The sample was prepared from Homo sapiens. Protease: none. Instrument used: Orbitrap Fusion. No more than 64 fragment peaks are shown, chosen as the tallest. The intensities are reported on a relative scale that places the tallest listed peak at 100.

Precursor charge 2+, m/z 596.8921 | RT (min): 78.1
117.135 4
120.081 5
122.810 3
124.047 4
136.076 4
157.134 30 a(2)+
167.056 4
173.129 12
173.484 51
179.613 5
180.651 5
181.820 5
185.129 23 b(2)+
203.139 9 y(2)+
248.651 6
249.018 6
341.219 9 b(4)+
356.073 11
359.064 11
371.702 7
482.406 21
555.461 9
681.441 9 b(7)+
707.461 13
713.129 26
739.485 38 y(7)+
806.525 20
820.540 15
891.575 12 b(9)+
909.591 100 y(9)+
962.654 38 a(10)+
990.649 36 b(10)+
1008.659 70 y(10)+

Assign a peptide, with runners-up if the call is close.
1) ALVGLARPLVLA, probability 0.99